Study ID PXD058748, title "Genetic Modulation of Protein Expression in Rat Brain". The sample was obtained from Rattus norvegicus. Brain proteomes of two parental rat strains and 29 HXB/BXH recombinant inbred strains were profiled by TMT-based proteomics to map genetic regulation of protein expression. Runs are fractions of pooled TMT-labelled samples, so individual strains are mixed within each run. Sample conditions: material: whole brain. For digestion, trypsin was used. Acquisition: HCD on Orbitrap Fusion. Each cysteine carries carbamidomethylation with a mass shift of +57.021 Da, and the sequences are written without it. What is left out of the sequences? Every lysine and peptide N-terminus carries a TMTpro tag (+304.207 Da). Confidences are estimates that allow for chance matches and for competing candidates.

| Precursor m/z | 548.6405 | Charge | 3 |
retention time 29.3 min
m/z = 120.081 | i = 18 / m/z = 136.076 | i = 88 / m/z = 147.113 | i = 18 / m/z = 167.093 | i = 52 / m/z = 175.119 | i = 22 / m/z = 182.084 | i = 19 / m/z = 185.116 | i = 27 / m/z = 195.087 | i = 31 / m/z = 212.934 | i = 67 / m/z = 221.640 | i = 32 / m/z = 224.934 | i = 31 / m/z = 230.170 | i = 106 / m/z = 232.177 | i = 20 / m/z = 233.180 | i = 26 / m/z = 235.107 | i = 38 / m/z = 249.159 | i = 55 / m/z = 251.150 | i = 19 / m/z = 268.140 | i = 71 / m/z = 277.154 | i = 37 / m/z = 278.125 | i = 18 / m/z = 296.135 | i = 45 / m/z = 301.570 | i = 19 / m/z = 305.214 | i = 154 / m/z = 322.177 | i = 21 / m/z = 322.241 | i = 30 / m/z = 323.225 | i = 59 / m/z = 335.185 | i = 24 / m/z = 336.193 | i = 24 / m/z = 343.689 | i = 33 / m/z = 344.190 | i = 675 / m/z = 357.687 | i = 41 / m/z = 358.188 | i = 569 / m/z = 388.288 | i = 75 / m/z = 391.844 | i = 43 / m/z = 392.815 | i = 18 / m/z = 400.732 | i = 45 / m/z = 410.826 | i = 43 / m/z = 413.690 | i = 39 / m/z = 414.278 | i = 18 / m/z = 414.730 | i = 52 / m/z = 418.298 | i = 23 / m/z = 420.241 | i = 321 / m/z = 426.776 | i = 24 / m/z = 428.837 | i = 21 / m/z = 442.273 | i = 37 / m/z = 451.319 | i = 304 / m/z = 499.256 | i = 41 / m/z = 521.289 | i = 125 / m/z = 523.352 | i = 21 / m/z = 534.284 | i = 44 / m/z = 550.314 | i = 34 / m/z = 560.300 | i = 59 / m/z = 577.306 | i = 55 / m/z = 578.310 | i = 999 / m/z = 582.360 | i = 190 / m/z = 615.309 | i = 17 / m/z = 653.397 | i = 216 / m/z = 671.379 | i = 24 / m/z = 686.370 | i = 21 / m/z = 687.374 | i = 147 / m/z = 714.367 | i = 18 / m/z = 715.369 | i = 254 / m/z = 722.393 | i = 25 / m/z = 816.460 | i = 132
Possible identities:
  DTGHIYAMK (99%)
Modified residues: only the fixed ones; Intensity explained: 66%; Cleavages seen: 8 of 8; From protein: non-specific serine/threonine protein kinase (Stk38l, A0ABK0LVI7); Position in protein: 120-128; Protein's organism: Rattus norvegicus; Neutral mass: 1642.900 Da; Residues the ladder does not order: none
What each peak is:
m/z = 120.081 | i = 18 | annotation = none / m/z = 136.076 | i = 88 | annotation = immonium Y / m/z = 147.113 | i = 18 | annotation = none / m/z = 167.093 | i = 52 | annotation = GH-CO internal / m/z = 175.119 | i = 22 | annotation = none / m/z = 182.084 | i = 19 | annotation = none / m/z = 185.116 | i = 27 | annotation = none / m/z = 195.087 | i = 31 | annotation = GH internal / m/z = 212.934 | i = 67 | annotation = none / m/z = 221.640 | i = 32 | annotation = none / m/z = 224.934 | i = 31 | annotation = none / m/z = 230.170 | i = 106 | annotation = none / m/z = 232.177 | i = 20 | annotation = none / m/z = 233.180 | i = 26 | annotation = none / m/z = 235.107 | i = 38 | annotation = YA internal / m/z = 249.159 | i = 55 | annotation = IY-CO internal / m/z = 251.150 | i = 19 | annotation = HI internal / m/z = 268.140 | i = 71 | annotation = none / m/z = 277.154 | i = 37 | annotation = IY internal / m/z = 278.125 | i = 18 | annotation = TGH-H2O internal / m/z = 296.135 | i = 45 | annotation = TGH internal / m/z = 301.570 | i = 19 | annotation = none / m/z = 305.214 | i = 154 | annotation = whole tag / m/z = 322.177 | i = 21 | annotation = none / m/z = 322.241 | i = 30 | annotation = none / m/z = 323.225 | i = 59 | annotation = none / m/z = 335.185 | i = 24 | annotation = none / m/z = 336.193 | i = 24 | annotation = none / m/z = 343.689 | i = 33 | annotation = none / m/z = 344.190 | i = 675 | annotation = none / m/z = 357.687 | i = 41 | annotation = none / m/z = 358.188 | i = 569 | annotation = b4++ / m/z = 388.288 | i = 75 | annotation = none / m/z = 391.844 | i = 43 | annotation = none / m/z = 392.815 | i = 18 | annotation = none / m/z = 400.732 | i = 45 | annotation = none / m/z = 410.826 | i = 43 | annotation = none / m/z = 413.690 | i = 39 | annotation = none / m/z = 414.278 | i = 18 | annotation = none / m/z = 414.730 | i = 52 | annotation = b5++ / m/z = 418.298 | i = 23 | annotation = none / m/z = 420.241 | i = 321 | annotation = b1 / m/z = 426.776 | i = 24 | annotation = none / m/z = 428.837 | i = 21 | annotation = none / m/z = 442.273 | i = 37 | annotation = none / m/z = 451.319 | i = 304 | annotation = y1 / m/z = 499.256 | i = 41 | annotation = none / m/z = 521.289 | i = 125 | annotation = b2 / m/z = 523.352 | i = 21 | annotation = none / m/z = 534.284 | i = 44 | annotation = none / m/z = 550.314 | i = 34 | annotation = a3 / m/z = 560.300 | i = 59 | annotation = b3-H2O / m/z = 577.306 | i = 55 | annotation = none / m/z = 578.310 | i = 999 | annotation = b3 / m/z = 582.360 | i = 190 | annotation = y2 / m/z = 615.309 | i = 17 | annotation = none / m/z = 653.397 | i = 216 | annotation = y3 / m/z = 671.379 | i = 24 | annotation = none / m/z = 686.370 | i = 21 | annotation = none / m/z = 687.374 | i = 147 | annotation = a4 / m/z = 714.367 | i = 18 | annotation = none / m/z = 715.369 | i = 254 | annotation = b4 / m/z = 722.393 | i = 25 | annotation = none / m/z = 816.460 | i = 132 | annotation = y4